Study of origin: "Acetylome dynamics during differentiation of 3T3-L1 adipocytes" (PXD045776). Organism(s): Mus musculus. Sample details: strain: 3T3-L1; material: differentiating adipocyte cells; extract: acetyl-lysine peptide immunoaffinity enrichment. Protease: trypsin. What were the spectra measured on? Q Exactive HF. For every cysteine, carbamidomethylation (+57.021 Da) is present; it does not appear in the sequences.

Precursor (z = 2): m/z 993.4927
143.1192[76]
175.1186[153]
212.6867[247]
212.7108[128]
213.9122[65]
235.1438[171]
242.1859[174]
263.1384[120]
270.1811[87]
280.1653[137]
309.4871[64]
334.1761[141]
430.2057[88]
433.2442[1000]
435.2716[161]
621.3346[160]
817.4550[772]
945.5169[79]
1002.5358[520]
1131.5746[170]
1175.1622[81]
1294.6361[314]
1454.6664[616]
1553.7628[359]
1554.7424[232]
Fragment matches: 175.1186 = y(1); 435.2716 = y(3); 621.3346 = y(5); 817.4550 = y(7); 945.5169 = y(8); 1002.5358 = y(9); 1131.5746 = y(10); 1294.6361 = y(11); 1454.6664 = y(12); 263.1384 = b(2); 433.2442 = b(3); 235.1438 = a(2); 242.1859 = int(K(ac)V-28); 270.1811 = int(K(ac)V); 334.1761 = int(YK(ac)); 143.1192 = imm K(ac)
Best match: VYK(ac)VCYEGQPVGEFIR
Match confidence: 0.99
Modifications: acetylation on K3
Formula: C91H136N22O26S
Theoretical neutral mass: 1984.9717 Da
Precursor mass error: -0.4 ppm
Matched intensity: 77%
Bonds covered: 11 of 15
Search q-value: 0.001
Organism: Mus musculus
Measured neutral mass: 1984.971 Da
Cleavage: one end was not made by the enzyme